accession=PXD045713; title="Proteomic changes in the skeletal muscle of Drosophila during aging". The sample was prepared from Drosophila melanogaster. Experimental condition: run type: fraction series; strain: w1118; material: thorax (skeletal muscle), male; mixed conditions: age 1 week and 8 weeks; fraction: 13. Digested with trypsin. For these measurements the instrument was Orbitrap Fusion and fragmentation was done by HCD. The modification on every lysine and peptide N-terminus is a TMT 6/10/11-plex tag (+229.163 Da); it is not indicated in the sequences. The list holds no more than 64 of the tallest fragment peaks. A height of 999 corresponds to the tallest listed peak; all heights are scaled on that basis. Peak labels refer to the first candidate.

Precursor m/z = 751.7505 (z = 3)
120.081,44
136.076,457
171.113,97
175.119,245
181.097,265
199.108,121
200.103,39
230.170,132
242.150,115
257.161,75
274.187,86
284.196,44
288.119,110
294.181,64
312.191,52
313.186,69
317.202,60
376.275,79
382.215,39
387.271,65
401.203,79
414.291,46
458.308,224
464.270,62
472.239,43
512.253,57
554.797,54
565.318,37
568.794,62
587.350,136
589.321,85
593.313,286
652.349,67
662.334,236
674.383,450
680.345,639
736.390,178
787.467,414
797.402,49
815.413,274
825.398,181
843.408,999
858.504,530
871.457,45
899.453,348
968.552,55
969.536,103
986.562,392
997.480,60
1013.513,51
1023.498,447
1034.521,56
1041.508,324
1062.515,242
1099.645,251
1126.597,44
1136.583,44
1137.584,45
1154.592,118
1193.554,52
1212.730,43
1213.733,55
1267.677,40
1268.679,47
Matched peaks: 175.119 -> y1 +R, 274.187 -> y2 +V, 387.271 -> y3 +I, 458.308 -> y4 +A, 587.350 -> y5 +E, 294.181 -> y5++, 674.383 -> y6 +S, 787.467 -> y7 +L, 858.504 -> y8 +A, 986.562 -> y9 +Q, 1099.645 -> y10 +L, 1212.730 -> y11 +I, 317.202 -> b1 +S, 464.270 -> b2 +F, 593.313 -> b3 +E, 680.345 -> b4 +S, 843.408 -> b5 +Y, 1041.508 -> b7 +PT, 1154.592 -> b8 +I, 1267.677 -> b9 +L, 257.161 -> y2-NH3, 968.552 -> y9-H2O, 969.536 -> y9-NH3, 662.334 -> b4-H2O, 825.398 -> b5-H2O, 1023.498 -> b7-H2O, 1136.583 -> b8-H2O, 565.318 -> a3, 652.349 -> a4, 815.413 -> a5, 1013.513 -> a7, 1126.597 -> a8, 171.113 -> internal PT-CO, 181.097 -> internal PT-H2O, 199.108 -> internal PT, 200.103 -> internal QA, 242.150 -> internal LQ, 284.196 -> internal AIV, 288.119 -> internal SEA, 312.191 -> internal PTI, 313.186 -> internal LQA, 401.203 -> internal ALSE, 120.081 -> imm. F, 136.076 -> imm. Y, 230.170 -> cleaved tag, 1137.584 -> b8-H2O isotope, 1213.733 -> y11 isotope, 1268.679 -> b9 isotope
Best hit: SFESYPTILQALSEAIVR, secure
Modified residues: only the fixed ones; Elemental formula: C100[13C]4H166N23[15N]O31; Error: +1.8 ppm; Order taken from the database: P6-T7